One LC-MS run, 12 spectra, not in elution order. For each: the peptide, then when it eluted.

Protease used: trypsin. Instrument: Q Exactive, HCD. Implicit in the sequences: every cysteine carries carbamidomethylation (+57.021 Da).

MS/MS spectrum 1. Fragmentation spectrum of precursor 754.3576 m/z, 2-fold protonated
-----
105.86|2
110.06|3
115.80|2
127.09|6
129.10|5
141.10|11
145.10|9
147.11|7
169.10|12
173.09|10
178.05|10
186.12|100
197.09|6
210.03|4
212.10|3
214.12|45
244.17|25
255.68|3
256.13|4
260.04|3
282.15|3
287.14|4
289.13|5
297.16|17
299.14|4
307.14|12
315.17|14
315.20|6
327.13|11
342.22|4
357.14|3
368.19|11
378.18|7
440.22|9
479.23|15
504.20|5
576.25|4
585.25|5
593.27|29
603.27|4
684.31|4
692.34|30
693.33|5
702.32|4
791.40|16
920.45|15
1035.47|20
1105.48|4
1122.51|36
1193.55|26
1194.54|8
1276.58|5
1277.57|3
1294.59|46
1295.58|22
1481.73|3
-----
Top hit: NVTASDEVVNTACK [0.99]
Fragment ions:
  129.10 y1-H2O
  145.10 internal-TA-CO
  147.11 y1
  173.09 internal-TA
  186.12 a2
  197.09 b2-NH3
  214.12 b2
  287.14 internal-NTA
  289.13 y2-H2O
  297.16 b3-H2O
  307.14 y2
  315.17 b3
  368.19 b4-H2O
  378.18 y3
  479.23 y4
  576.25 y5-NH3
  593.27 y5
  692.34 y6
  791.40 y7
  920.45 y8
  1035.47 y9
  1105.48 y10-NH3
  1122.51 y10
  1193.55 y11
  1276.58 y12-H2O
  1277.57 y12-NH3
  1294.59 y12
Retention time: 34.3 min

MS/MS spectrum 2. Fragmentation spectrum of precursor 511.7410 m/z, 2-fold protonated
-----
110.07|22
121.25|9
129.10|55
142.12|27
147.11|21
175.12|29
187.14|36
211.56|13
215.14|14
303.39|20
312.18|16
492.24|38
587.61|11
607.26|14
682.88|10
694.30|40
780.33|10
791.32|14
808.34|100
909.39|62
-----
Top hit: ITNSDTSER [0.99]
Fragment ions:
  175.12 y1
  187.14 a2
  215.14 b2
  492.24 y4
  694.30 y6
  791.32 y7-NH3
  808.34 y7
  909.39 y8
Retention time: 24.5 min

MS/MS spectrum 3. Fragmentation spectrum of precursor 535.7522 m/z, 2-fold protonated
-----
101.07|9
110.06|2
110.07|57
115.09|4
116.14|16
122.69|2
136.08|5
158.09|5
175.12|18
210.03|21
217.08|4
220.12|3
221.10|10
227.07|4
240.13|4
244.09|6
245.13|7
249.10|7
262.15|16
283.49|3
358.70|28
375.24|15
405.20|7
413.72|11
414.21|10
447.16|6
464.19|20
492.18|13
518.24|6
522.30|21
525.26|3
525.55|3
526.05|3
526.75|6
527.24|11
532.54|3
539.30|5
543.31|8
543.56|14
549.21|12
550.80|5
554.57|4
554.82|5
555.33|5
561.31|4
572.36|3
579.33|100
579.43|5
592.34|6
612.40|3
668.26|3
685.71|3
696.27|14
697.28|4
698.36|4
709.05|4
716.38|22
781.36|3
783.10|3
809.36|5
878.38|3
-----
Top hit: [-17.0265]-QDQHGFISR [0.99]
Fragment ions:
  101.07 imm. Q
  110.07 imm. H
  158.09 y1-NH3
  175.12 y1
  227.07 b2
  244.09 internal-DQ
  245.13 y2-NH3
  262.15 y2
  358.70 y6++
  375.24 y3
  413.72 y7-H2O++
  414.21 y7-NH3++
  464.19 a4
  492.18 b4
  522.30 y4
  526.75 parent-H2O++
  527.24 parent-NH3++
  549.21 b5
  561.31 y5-H2O
  579.33 y5
  696.27 b6
  698.36 y6-H2O
  716.38 y6
  781.36 a7
  809.36 b7
  878.38 b8-H2O
Retention time: 35.4 min

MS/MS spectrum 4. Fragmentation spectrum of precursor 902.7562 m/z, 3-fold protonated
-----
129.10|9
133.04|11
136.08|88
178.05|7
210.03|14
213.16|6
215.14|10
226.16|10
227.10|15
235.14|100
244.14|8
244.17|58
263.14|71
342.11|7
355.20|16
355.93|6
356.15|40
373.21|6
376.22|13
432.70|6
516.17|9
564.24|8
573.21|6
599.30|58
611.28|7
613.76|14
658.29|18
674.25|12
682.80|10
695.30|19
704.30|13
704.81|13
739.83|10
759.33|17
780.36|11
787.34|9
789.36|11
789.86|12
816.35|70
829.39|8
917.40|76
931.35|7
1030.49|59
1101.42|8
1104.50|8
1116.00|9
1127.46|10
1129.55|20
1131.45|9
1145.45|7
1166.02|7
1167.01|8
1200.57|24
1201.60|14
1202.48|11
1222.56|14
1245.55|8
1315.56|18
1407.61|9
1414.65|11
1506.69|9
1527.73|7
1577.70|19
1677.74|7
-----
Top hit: YVLTCCGLHSDTVAVLTGCPEEPK [0.99]
Fragment ions:
  129.10 y1-H2O
  133.04 imm. C(cam)
  136.08 imm. Y
  213.16 internal-VL
  215.14 internal-LT
  226.16 y2-H2O
  227.10 internal-PE
  235.14 a2
  244.17 y2
  263.14 b2
  355.20 y3-H2O
  356.15 internal-PEE
  373.21 y3
  376.22 b3
  516.17 internal-CPEE
  599.30 y5
  695.30 b12-H2O++
  704.30 b12++
  704.81 b12++ isotope
  759.33 y6
  780.36 b14-H2O++
  789.36 b14++
  789.86 b14++ isotope
  816.35 y7
  917.40 y8
  1030.49 y9
  1104.50 b9
  1129.55 y10
  1166.02 y21++
  1222.56 y22++
  1407.61 b12
  1506.69 b13
  1577.70 b14
Retention time: 48.4 min

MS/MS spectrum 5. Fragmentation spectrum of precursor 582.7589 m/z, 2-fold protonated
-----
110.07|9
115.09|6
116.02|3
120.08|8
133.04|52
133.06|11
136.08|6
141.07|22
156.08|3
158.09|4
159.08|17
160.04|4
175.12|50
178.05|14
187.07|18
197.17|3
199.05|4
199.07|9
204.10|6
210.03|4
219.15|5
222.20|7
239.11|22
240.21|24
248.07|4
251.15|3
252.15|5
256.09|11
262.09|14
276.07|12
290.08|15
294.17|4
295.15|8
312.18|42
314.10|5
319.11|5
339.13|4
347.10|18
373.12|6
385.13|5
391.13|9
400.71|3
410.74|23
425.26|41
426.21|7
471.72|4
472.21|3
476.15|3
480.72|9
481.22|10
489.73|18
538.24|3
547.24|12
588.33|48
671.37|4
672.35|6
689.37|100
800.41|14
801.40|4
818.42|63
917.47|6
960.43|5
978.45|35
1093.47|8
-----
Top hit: ADCETYLHR [0.99]
Fragment ions:
  110.07 imm. H
  133.04 imm. C(cam)
  136.08 imm. Y
  158.09 y1-NH3
  159.08 a2
  175.12 y1
  187.07 b2
  248.07 internal-DC-CO
  251.15 internal-LH
  262.09 internal-CE-CO
  276.07 internal-DC
  290.08 internal-CE
  294.17 y2-H2O
  295.15 y2-NH3
  312.18 y2
  319.11 a3
  347.10 b3
  373.12 internal-CET-H2O
  391.13 internal-CET
  400.71 y6-H2O++
  425.26 y3
  476.15 b4
  480.72 y7-H2O++
  481.22 y7-NH3++
  489.73 y7++
  538.24 y8-H2O++
  547.24 y8++
  588.33 y4
  671.37 y5-H2O
  672.35 y5-NH3
  689.37 y5
  800.41 y6-H2O
  818.42 y6
  960.43 y7-H2O
  978.45 y7
  1093.47 y8
Retention time: 30.2 min

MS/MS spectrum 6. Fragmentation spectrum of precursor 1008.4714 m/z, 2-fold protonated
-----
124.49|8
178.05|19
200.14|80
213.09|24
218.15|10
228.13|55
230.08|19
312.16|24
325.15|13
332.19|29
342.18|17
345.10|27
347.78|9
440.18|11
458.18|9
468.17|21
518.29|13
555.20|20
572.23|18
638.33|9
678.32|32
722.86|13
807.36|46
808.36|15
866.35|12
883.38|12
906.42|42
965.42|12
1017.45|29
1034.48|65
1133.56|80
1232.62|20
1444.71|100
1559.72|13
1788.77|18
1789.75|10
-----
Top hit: NLNDDPDVVQVECSVNAK [0.99]
Fragment ions:
  200.14 a2
  213.09 internal-DP
  218.15 y2
  228.13 b2
  230.08 internal-ND
  312.16 internal-PDV
  325.15 b3-NH3
  332.19 y3
  342.18 b3
  345.10 internal-NDD
  440.18 b4-NH3
  518.29 y5
  555.20 b5-NH3
  572.23 b5
  678.32 y6
  722.86 y13++
  807.36 y7
  866.35 b8-NH3
  883.38 b8
  906.42 y8
  965.42 b9-NH3
  1017.45 y9-NH3
  1034.48 y9
  1133.56 y10
  1232.62 y11
  1444.71 y13
  1559.72 y14
Retention time: 44.8 min

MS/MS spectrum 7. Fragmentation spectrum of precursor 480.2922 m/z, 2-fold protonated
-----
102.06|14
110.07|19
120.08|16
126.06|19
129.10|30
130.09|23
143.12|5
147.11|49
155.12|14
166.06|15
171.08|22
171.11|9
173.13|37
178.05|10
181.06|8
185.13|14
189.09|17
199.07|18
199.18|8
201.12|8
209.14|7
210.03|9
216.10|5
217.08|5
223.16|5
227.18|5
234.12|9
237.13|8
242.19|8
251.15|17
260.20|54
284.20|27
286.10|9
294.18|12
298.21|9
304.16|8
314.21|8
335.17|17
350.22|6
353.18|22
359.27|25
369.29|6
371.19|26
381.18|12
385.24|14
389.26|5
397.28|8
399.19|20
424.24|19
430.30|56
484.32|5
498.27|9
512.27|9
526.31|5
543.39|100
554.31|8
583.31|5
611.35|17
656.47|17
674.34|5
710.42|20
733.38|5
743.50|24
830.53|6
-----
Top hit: ESSILAVLK [0.99]
Fragment ions:
  102.06 a1
  129.10 y1-H2O
  130.09 y1-NH3
  143.12 internal-AV-CO
  147.11 y1
  171.11 internal-AV
  173.13 internal-SI-CO
  185.13 internal-LA
  189.09 a2
  199.07 b2-H2O
  199.18 internal-IL-CO
  201.12 internal-SI
  217.08 b2
  227.18 internal-IL
  242.19 y2-H2O
  260.20 y2
  284.20 internal-LAV
  286.10 b3-H2O
  298.21 internal-ILA
  314.21 internal-SIL
  359.27 y3
  385.24 internal-SILA
  397.28 internal-ILAV
  399.19 b4-H2O
  430.30 y4
  512.27 b5-H2O
  543.39 y5
  583.31 b6-H2O
  656.47 y6
  743.50 y7
  830.53 y8
Retention time: 50.5 min

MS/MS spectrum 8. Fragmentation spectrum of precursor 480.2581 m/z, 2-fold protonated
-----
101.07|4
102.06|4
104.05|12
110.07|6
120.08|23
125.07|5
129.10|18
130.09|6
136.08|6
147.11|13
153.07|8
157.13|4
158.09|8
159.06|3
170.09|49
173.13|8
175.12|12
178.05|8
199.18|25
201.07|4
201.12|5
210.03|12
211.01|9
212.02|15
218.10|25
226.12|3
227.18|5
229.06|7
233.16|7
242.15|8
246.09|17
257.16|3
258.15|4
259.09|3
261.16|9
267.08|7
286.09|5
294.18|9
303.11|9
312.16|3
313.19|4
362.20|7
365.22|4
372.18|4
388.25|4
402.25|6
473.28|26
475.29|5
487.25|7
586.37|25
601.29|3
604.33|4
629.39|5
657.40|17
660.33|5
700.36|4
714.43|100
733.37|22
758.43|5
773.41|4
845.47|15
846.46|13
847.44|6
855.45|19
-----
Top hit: NMGALAQVR [0.99]
Fragment ions:
  101.07 imm. Q
  104.05 imm. M
  158.09 y1-NH3
  175.12 y1
  218.10 a2
  229.06 b2-NH3
  242.15 internal-GAL
  246.09 b2
  257.16 y2-NH3
  286.09 b3-NH3
  303.11 b3
  313.19 internal-LAQ
  402.25 y3
  473.28 y4
  586.37 y5
  657.40 y6
  714.43 y7
  845.47 y8
Retention time: 36.7 min

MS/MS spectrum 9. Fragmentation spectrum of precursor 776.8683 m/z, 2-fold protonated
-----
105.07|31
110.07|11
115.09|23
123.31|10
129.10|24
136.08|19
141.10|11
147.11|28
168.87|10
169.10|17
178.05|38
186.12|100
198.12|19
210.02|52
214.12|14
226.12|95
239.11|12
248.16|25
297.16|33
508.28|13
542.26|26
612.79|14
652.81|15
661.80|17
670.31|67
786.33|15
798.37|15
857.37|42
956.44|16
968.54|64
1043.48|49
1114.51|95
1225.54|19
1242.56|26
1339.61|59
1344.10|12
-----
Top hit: NVPQASVAEDMYTK [0.99]
Fragment ions:
  129.10 y1-H2O
  136.08 imm. Y
  147.11 y1
  186.12 a2
  198.12 internal-PQ-CO
  214.12 b2
  226.12 internal-PQ
  248.16 y2
  297.16 internal-PQA
  542.26 y4
  612.79 y11-H2O++
  661.80 y12-NH3++
  670.31 y12++
  786.33 y6
  857.37 y7
  956.44 y8
  1043.48 y9
  1114.51 y10
  1225.54 y11-NH3
  1242.56 y11
  1339.61 y12
Retention time: 40.5 min

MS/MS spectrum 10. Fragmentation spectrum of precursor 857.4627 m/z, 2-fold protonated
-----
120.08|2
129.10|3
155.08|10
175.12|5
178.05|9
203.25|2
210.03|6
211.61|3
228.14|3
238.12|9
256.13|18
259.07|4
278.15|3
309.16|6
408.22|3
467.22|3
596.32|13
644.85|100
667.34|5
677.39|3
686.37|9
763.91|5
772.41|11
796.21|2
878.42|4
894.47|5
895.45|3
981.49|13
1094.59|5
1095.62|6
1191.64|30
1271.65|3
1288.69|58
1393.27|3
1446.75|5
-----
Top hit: VAPGTPPLSNITVYER [0.99]
Fragment ions:
  155.08 internal-PG
  175.12 y1
  228.14 internal-NI
  238.12 internal-PGT-H2O
  256.13 internal-PGT
  408.22 b5-H2O
  467.22 y3
  596.32 y10++
  644.85 y11++
  667.34 y5
  686.37 y12-H2O++
  763.91 y14-NH3++
  772.41 y14++
  894.47 y7
  981.49 y8
  1094.59 y9
  1191.64 y10
  1271.65 y11-NH3
  1288.69 y11
  1446.75 y13
Retention time: 48.4 min

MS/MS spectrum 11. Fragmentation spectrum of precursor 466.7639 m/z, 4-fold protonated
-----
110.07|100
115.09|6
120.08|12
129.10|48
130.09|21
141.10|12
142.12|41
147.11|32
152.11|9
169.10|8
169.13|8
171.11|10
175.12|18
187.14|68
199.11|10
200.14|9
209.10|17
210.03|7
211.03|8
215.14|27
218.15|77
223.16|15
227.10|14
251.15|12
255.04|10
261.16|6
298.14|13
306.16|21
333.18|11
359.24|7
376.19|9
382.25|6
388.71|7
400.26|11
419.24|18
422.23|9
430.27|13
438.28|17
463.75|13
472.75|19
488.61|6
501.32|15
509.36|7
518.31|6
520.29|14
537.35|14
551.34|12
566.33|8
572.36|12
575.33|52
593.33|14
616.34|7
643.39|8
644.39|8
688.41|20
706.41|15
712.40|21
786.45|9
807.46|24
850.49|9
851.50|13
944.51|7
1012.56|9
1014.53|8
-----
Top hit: ITPAHITSVHTLFLDAK [0.99]
Fragment ions:
  110.07 imm. H
  120.08 imm. F
  129.10 y1-H2O
  130.09 y1-NH3
  141.10 internal-PA-CO
  147.11 y1
  169.10 internal-PA
  171.11 internal-TP-CO
  187.14 a2
  199.11 internal-TP
  200.14 y2-H2O
  209.10 internal-AH
  215.14 b2
  218.15 y2
  223.16 internal-HI-CO
  251.15 internal-HI
  261.16 internal-LF
  306.16 internal-PAH
  333.18 y3
  376.19 internal-FLD
  419.24 internal-PAHI
  463.75 y8-H2O++
  520.29 b5
  593.33 y5
  616.34 y11++
  706.41 y6
  807.46 y7
  944.51 y8
Retention time: 43.6 min

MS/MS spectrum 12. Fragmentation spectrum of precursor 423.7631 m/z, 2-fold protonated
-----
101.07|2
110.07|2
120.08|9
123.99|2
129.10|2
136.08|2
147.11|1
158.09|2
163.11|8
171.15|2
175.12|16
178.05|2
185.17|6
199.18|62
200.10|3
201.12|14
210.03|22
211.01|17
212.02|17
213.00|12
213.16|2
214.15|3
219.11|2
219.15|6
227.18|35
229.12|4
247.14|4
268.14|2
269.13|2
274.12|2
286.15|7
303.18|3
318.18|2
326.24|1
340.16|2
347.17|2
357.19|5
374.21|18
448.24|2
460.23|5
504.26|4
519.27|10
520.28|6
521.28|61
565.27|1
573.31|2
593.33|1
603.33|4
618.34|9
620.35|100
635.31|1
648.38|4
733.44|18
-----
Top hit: LLVFAQR [0.99]
Fragment ions:
  101.07 imm. Q
  120.08 imm. F
  158.09 y1-NH3
  175.12 y1
  185.17 internal-LV-CO
  199.18 a2
  200.10 internal-AQ
  213.16 internal-LV
  219.11 internal-FA
  219.15 internal-VF-CO
  227.18 b2
  247.14 internal-VF
  286.15 y2-NH3
  303.18 y2
  318.18 internal-VFA
  326.24 b3
  347.17 internal-FAQ
  357.19 y3-NH3
  374.21 y3
  504.26 y4-NH3
  521.28 y4
  603.33 y5-NH3
  620.35 y5
  733.44 y6
Retention time: 43.9 min